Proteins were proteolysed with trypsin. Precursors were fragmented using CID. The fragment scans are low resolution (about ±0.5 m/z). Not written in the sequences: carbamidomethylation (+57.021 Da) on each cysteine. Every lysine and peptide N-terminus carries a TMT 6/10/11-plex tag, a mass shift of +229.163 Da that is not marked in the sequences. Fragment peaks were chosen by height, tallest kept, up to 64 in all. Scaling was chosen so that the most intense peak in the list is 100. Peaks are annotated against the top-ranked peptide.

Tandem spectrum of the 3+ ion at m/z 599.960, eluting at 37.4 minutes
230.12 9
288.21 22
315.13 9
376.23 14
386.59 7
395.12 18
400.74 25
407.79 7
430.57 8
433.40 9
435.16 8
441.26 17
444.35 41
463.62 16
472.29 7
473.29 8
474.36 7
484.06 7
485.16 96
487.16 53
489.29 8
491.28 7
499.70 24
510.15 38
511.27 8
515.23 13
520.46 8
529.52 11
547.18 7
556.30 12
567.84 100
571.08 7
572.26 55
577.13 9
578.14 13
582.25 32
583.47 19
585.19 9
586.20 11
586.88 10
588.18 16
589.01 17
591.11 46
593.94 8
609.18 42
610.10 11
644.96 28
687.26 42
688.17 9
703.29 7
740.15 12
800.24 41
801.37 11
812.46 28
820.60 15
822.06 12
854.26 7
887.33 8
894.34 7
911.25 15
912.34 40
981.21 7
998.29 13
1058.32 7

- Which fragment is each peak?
  y3 +GYR 395.12 | y4 +D 510.15 | y5 +V 609.18 | y6 +M 740.15 | y7 +N 854.26 | y8 +G 911.25 | y9 +S 998.29 | y9²⁺ 499.70 | y10²⁺ +I 556.30 | b3 +DVA 515.23 | b4 +G 572.26 | b5 +D 687.26 | b6 +I 800.24 | b7 +S 887.33 | b7²⁺ 444.35 | b9 +GN 1058.32 | b11²⁺ +MV 644.96 | b14²⁺ +DGY 812.46 | y8-NH3 894.34 | y10-H2O²⁺ 547.18 | b7-H2O²⁺ 435.16 | b8-H2O²⁺ 463.62 | b10-H2O²⁺ 586.20 | a3 487.16 | p-H2O³⁺ 593.94 | y4+i 511.27 | y5+i 610.10 | b5+i 688.17 | b6+i 801.37

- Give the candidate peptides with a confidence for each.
  DVAGDISGNMVDGYR (confidence 0.99)

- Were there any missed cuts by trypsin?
  None were missed.

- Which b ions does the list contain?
  b3, b4, b5, b6, b7, b9, b11 and b14.

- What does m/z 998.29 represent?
  The ion at m/z 998.29 is y9, corresponding to the last 9 residues (SGNMVDGYR), charge 1+.